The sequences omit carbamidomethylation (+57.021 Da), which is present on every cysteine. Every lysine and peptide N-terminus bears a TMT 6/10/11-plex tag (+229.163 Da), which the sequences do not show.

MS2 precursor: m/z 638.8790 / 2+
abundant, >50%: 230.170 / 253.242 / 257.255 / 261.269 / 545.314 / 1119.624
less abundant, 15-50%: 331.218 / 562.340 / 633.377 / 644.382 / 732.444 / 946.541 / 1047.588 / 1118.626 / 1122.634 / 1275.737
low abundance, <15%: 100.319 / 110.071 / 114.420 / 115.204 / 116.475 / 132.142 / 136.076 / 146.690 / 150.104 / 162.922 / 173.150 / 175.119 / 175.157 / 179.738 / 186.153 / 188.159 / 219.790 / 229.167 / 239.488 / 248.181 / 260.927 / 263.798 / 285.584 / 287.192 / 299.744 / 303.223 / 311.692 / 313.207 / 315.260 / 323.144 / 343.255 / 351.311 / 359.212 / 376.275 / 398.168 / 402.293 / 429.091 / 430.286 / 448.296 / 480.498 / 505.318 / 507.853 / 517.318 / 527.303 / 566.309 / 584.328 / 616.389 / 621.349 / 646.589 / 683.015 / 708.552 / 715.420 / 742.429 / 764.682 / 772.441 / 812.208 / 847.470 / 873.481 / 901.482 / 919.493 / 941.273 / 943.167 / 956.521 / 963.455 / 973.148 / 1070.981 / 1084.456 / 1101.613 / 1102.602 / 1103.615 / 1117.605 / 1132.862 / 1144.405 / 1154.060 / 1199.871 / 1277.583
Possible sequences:
  TVDVAGEK	firm
Formula: C50[13C]8H99N11[15N]2O18
Precursor mass error: -0.4 ppm
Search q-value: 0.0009
Species: Mytilus galloprovincialis
Observed mass: 1275.743 Da
Ion assignments: 230.17: cleaved tag, 303.22: a1, 331.22: b1, 376.28: y1, 402.29: a2, 430.29: b2, 505.32: y2, 517.32: a3, 527.30: b3-H2O, 545.31: b3, 562.34: y3, 616.39: a4, 633.38: y4, 644.38: b4, 715.42: b5, 732.44: y5, 772.44: b6, 847.47: y6, 901.48: b7, 946.54: y7

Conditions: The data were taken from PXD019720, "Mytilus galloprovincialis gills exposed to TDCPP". The biological material was derived from Mytilus galloprovincialis. Conditions of this sample: run type: fraction series; material: gills; mixed conditions: control, solvent control (acetone) and TDCPP 10 µg/L at 7 and 28 days; extract: high pH reversed-phase peptide fraction; fraction: fraction 3. The digesting enzyme was trypsin. Analysis was carried out on LTQ Orbitrap Elite.